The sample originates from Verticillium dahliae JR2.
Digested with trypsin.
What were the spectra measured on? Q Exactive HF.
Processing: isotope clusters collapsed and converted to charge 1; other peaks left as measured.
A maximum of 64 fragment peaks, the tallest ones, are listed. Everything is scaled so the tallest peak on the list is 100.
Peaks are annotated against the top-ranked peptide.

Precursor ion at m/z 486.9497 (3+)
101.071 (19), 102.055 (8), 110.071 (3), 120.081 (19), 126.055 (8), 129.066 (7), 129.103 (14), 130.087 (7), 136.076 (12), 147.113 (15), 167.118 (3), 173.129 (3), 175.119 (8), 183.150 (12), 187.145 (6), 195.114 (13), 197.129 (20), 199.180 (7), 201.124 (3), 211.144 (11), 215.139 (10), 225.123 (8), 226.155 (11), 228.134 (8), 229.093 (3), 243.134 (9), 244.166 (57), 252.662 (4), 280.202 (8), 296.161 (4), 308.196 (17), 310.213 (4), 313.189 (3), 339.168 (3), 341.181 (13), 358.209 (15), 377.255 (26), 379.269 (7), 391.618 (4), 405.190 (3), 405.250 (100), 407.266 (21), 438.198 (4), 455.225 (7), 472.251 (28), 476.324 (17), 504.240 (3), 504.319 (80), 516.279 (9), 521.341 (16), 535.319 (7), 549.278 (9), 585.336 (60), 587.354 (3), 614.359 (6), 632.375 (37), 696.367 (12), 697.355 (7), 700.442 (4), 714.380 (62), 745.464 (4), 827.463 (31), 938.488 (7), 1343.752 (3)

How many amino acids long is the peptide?
Residue count: 13.

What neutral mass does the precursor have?
In daltons, 1457.827, from (m/z − 1.00728) × 3.

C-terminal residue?
K = lysine.

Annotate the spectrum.
147.11 -> y1 +K, 244.17 -> y2 +P, 358.21 -> y3 +N, 472.25 -> y4 +N, 585.34 -> y5 +I, 714.38 -> y6 +E, 827.46 -> y7 +L, 195.11 -> b2 +PP, 405.25 -> b4 +PI, 504.32 -> b5 +V, 632.38 -> b6 +Q, 745.46 -> b7 +L, 129.10 -> y1-H2O, 130.09 -> y1-NH3, 226.16 -> y2-H2O, 341.18 -> y3-NH3, 455.23 -> y4-NH3, 696.37 -> y6-H2O, 697.36 -> y6-NH3, 938.49 -> y8-NH3, 167.12 -> a2, 377.26 -> a4, 476.32 -> a5, 183.15 -> int. PI-CO, 211.14 -> int. PI, 215.14 -> int. LE-CO, 225.12 -> int. LE-H2O, 228.13 -> int. VQ, 229.09 -> int. NN, 243.13 -> int. LE, 308.20 -> int. PPI, 310.21 -> int. PIV, 407.27 -> int. PPIV, 101.07 -> Imm-Q, 102.06 -> Imm-E

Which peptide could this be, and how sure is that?
PPPIVQLEINNPK
Probability correct: 99%

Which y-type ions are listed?
y1, y2, y3, y4, y5, y6 and y7.

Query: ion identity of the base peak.
The peak at m/z 405.250 is assigned to b4, which represents the first 4 residues (PPPI), charge 1+.

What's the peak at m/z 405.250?
The peak at m/z 405.250 is the ion b4, which here means the first 4 residues (PPPI), charge 1+.